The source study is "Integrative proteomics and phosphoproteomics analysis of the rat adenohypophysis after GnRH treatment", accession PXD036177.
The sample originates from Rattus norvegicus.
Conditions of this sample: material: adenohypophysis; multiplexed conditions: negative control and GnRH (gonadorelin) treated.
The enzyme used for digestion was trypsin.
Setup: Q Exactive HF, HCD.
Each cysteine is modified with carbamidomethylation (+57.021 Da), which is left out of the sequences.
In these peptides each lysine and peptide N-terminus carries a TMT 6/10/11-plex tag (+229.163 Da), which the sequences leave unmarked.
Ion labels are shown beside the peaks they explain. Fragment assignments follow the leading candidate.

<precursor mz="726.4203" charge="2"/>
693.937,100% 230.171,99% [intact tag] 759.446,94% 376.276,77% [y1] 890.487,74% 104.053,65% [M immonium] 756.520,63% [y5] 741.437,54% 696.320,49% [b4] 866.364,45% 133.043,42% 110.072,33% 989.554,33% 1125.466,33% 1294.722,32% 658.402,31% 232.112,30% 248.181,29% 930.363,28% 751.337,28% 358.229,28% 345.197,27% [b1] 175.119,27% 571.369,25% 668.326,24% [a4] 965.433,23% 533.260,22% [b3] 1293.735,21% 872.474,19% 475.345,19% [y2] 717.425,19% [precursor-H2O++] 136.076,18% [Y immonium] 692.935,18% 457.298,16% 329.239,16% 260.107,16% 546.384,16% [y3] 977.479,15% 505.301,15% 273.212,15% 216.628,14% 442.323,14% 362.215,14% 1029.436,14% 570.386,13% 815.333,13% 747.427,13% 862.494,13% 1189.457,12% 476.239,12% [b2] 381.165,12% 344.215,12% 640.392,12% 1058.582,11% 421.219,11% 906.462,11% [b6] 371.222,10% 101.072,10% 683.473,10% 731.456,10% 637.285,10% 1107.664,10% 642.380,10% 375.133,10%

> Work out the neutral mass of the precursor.
In daltons, 1450.826, from (m/z − 1.00728) × 2.

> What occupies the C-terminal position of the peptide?
K, that is, lysine.

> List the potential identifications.
DMGYPLAVK - very strong, 99%
Apparently also in the isolation window: VLESTMVCVDNSEYM(+15.99)R/3 at m/z 726.68, with y1 175.119, b2 442.323, b3 571.369, b4 658.402, b5 759.446, y6 815.333, b6 890.487, y7 930.363, b7 989.554, y8 1029.436, y9 1189.457